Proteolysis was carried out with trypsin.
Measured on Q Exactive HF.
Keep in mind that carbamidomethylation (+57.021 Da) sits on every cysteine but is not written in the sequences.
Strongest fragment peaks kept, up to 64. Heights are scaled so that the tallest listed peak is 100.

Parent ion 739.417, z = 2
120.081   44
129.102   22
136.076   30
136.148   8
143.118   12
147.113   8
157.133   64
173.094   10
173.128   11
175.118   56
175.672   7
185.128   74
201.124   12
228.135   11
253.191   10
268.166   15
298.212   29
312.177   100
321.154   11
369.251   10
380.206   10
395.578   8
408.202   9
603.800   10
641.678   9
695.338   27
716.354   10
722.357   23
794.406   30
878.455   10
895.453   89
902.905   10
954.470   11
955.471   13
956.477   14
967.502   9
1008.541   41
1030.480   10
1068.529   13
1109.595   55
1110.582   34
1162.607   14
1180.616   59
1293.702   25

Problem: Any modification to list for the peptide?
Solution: No, none.

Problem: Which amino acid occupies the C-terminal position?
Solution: R (arginine).

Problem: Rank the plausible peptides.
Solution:
* AILATLTVEEVYR [99%]

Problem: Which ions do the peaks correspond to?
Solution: 175.12 [y1]; 695.34 [y5]; 794.41 [y6]; 895.45 [y7]; 1008.54 [y8]; 1109.60 [y9]; 1180.62 [y10]; 1293.70 [y11]; 185.13 [b2]; 298.21 [b3]; 369.25 [b4]; 321.15 [y2-NH3]; 1162.61 [y10-H2O]; 157.13 [a2]; 173.09 [int(AT)]; 173.13 [int(TV-CO)]; 201.12 [int(TV)]; 136.08 [Imm-Y]

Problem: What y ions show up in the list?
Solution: y1, y5, y6, y7, y8, y9, y10 and y11.

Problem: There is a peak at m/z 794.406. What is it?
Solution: Identity of m/z 794.406: y6 - the last 6 residues (VEEVYR), charge 1+.

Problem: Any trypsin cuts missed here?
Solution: None.